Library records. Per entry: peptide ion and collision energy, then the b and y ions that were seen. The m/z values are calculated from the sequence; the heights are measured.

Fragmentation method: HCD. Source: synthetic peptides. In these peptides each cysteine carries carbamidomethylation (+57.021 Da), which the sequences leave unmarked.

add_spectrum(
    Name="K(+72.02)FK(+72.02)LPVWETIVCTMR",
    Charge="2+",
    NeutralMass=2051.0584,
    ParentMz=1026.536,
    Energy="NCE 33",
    masses=[175.119, 306.159, 348.192, 407.207, 548.308, 661.392, 857.513],
    heights=[59, 25, 305, 27, 1000, 52, 6],
    assignment=["y(1)", "y(2)", "b(2)", "y(3)", "b(3)", "b(4)", "b(6)"]
)

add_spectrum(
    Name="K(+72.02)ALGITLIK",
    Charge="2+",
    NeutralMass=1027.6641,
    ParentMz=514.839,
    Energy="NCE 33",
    masses=[147.113, 260.197, 272.160, 373.281, 385.245, 442.266, 474.329, 555.350, 587.413, 644.434, 656.398, 757.518, 769.482, 828.555],
    heights=[349, 243, 643, 173, 607, 68, 226, 34, 53, 536, 89, 1000, 48, 547],
    assignment=["y(1)", "y(2)", "b(2)", "y(3)", "b(3)", "b(4)", "y(4)", "b(5)", "y(5)", "y(6)", "b(6)", "y(7)", "b(7)", "y(8)"]
)

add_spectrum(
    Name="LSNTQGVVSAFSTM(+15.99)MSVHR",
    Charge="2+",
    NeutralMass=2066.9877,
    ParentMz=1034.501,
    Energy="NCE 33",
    masses=[175.119, 312.178, 315.166, 416.214, 629.319, 964.434, 1111.502, 1182.539, 1269.571, 1368.640, 1467.708, 1524.730],
    heights=[422, 188, 234, 194, 193, 284, 438, 145, 1000, 871, 202, 546],
    assignment=["y(1)", "y(2)", "b(3)", "b(4)", "y(5)", "y(8)", "y(9)", "y(10)", "y(11)", "y(12)", "y(13)", "y(14)"]
)

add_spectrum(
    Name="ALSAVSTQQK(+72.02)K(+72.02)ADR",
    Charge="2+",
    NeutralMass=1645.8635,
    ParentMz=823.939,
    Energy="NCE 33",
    masses=[175.119, 185.128, 272.160, 290.146, 343.198, 361.183, 442.266, 561.299, 761.415, 889.474, 1017.532, 1118.580, 1205.612, 1304.680, 1375.718, 1462.750],
    heights=[217, 162, 118, 65, 121, 133, 40, 158, 144, 175, 201, 288, 1000, 260, 69, 145],
    assignment=["y(1)", "b(2)", "b(3)", "y(2)", "b(4)", "y(3)", "b(5)", "y(4)", "y(5)", "y(6)", "y(7)", "y(8)", "y(9)", "y(10)", "y(11)", "y(12)"]
)

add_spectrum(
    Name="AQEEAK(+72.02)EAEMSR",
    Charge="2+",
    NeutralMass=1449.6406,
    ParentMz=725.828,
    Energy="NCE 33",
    masses=[175.119, 200.103, 262.151, 329.146, 393.191, 458.188, 461.719, 497.237, 522.234, 529.225, 593.271, 690.309, 722.314, 729.341, 858.384, 922.430, 993.467, 1122.510, 1251.552],
    heights=[172, 676, 127, 247, 245, 80, 26, 18, 205, 42, 498, 28, 713, 20, 10, 561, 691, 541, 1000],
    assignment=["y(1)", "b(2)", "y(2)", "b(3)", "y(3)", "b(4)", "y(7)++", "y(8)++", "y(4)", "b(5)", "y(5)", "y(11)++", "y(6)", "b(6)", "b(7)", "y(7)", "y(8)", "y(9)", "y(10)"]
)

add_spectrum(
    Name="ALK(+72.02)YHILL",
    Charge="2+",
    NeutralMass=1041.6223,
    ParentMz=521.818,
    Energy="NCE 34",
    masses=[132.102, 185.128, 245.186, 343.187, 385.245, 399.729, 429.758, 486.300, 495.329, 548.308, 658.392, 685.367, 798.451, 858.508, 911.535, 971.592],
    heights=[265, 400, 336, 306, 392, 100, 29, 28, 322, 45, 228, 1000, 436, 605, 100, 58],
    assignment=["y(1)", "b(2)", "y(2)", "b(5)++", "b(3)", "b(6)++", "y(6)++", "y(7)++", "y(4)", "b(4)", "y(5)", "b(5)", "b(6)", "y(6)", "b(7)", "y(7)"]
)

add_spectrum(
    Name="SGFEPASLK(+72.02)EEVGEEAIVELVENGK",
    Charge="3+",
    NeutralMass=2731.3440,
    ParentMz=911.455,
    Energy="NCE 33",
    masses=[147.113, 204.134, 292.129, 318.177, 421.172, 447.220, 495.251, 546.288, 589.262, 624.293, 659.372, 676.294, 788.415, 789.378, 866.899, 887.483, 972.494, 989.494, 1000.567, 1071.604, 1118.536, 1200.647, 1247.579, 1329.690, 1346.647, 1386.711, 1403.669, 1485.780, 1532.712, 1732.791],
    heights=[93, 125, 327, 521, 367, 626, 47, 519, 202, 66, 448, 117, 708, 175, 48, 1000, 38, 234, 394, 243, 138, 136, 247, 102, 210, 225, 65, 53, 63, 91],
    assignment=["y(1)", "y(2)", "b(3)", "y(3)", "b(4)", "y(4)", "b(9)++", "y(5)", "b(6)", "b(11)++", "y(6)", "b(7)", "y(7)", "b(8)", "b(16)++", "y(8)", "y(17)++", "b(9)", "y(9)", "y(10)", "b(10)", "y(11)", "b(11)", "y(12)", "b(12)", "y(13)", "b(13)", "y(14)", "b(14)", "b(16)"]
)

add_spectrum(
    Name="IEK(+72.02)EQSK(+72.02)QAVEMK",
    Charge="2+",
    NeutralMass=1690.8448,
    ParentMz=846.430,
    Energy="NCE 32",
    masses=[147.113, 243.134, 278.153, 353.184, 407.196, 443.250, 506.264, 572.293, 577.301, 593.801, 700.351, 705.360, 707.857, 725.366, 905.476, 987.499, 992.508, 1120.567, 1186.595, 1249.609, 1285.663, 1414.706, 1449.725, 1578.768],
    heights=[1000, 335, 628, 72, 665, 957, 344, 616, 421, 41, 247, 235, 35, 253, 652, 19, 791, 631, 26, 345, 17, 31, 36, 33],
    assignment=["y(1)", "b(2)", "y(2)", "y(6)++", "y(3)", "b(3)", "y(4)", "b(4)", "y(5)", "b(9)++", "b(5)", "y(6)", "b(11)++", "y(11)++", "y(7)", "b(7)", "y(8)", "y(9)", "b(9)", "y(10)", "b(10)", "b(11)", "y(11)", "y(12)"]
)

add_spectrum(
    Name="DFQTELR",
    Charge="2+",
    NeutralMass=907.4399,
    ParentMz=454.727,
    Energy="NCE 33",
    masses=[175.119, 259.650, 263.103, 288.203, 391.161, 417.246, 518.293, 646.352, 793.420],
    heights=[515, 11, 172, 617, 31, 228, 937, 1000, 12],
    assignment=["y(1)", "y(4)++", "b(2)", "y(2)", "b(3)", "y(3)", "y(4)", "y(5)", "y(6)"]
)

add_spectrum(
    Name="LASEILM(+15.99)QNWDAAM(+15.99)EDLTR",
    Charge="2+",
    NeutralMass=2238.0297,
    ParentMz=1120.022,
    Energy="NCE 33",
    masses=[175.119, 185.128, 389.251, 401.203, 514.287, 633.320, 851.393, 922.430, 1037.457, 1223.536, 1337.579],
    heights=[1000, 364, 286, 418, 251, 233, 194, 390, 388, 236, 420],
    assignment=["y(1)", "b(2)", "y(3)", "b(4)", "b(5)", "y(5)", "y(7)", "y(8)", "y(9)", "y(10)", "y(11)"]
)